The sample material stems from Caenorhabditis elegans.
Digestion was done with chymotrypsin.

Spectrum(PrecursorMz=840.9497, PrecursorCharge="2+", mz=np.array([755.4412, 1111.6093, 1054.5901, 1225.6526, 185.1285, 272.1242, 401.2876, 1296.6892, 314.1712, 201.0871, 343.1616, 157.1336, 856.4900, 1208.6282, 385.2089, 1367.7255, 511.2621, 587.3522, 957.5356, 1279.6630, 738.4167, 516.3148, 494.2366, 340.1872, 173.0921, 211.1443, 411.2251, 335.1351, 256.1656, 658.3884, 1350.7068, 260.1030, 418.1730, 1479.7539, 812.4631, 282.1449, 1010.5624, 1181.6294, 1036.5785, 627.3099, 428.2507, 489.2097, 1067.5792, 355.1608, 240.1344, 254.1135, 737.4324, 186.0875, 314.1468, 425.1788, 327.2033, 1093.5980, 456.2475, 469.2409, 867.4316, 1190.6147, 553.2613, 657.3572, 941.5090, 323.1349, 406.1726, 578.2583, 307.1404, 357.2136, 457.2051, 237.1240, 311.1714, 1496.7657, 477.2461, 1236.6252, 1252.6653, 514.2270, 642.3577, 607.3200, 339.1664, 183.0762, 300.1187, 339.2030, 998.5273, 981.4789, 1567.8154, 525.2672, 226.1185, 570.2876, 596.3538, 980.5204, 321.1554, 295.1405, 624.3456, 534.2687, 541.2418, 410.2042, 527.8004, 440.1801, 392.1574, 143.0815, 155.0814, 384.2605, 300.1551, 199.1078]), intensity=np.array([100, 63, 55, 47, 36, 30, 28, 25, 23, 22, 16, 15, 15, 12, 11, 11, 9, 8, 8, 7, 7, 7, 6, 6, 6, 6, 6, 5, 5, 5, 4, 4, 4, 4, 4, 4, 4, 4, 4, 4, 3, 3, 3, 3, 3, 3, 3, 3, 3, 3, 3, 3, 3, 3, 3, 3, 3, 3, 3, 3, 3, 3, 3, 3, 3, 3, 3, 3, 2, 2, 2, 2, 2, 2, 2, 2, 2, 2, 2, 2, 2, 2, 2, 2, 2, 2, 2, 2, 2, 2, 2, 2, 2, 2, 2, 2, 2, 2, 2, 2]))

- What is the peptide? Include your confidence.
  IAEAANGPTTPAADRIL
Match probability: 99%

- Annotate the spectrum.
  y7 755.44
y11 1111.61
y10 1054.59
y12 1225.65
b2 185.13
internal AEA 272.12
y3 401.29
y13 1296.69
b3 314.17
internal AE 201.09
internal AEAA 343.16
a2 157.13
y8 856.49
y12-NH3 1208.63
b4 385.21
y14 1367.73
internal PAADR 511.26
y5 587.35
y9 957.54
y13-NH3 1279.66
y7-NH3 738.42
y4 516.31
internal AE-CO 173.09
y6 658.39
y14-NH3 1350.71
y15-NH3 1479.75
internal PTT-H2O 282.14
y10-H2O 1036.58
b7 627.31
a5 428.25
internal PAAD 355.16
internal PAA 240.13
internal AEA-H2O 254.11
y7-H2O 737.43
internal AN 186.09
internal AANG 314.15
y11-H2O 1093.60
b5 456.25
b6-NH3 553.26
a4 357.21
y15 1496.77
internal AE-H2O 183.08
y16 1567.82
b6 570.29
internal PAADRI 624.35
y10++ 527.80
internal AA 143.08
internal GP 155.08
y3-NH3 384.26
internal PTT 300.16
internal PT 199.11

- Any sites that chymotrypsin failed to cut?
  No.

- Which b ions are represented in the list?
  b2, b3, b4, b5, b6 and b7.

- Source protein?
  Glutamate dehydrogenase (gdh-1, Q23621), residues 381 to 397.

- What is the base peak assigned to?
  m/z 755.4412 is identified as y7, representing the last 7 residues (PAADRIL), charge 1+.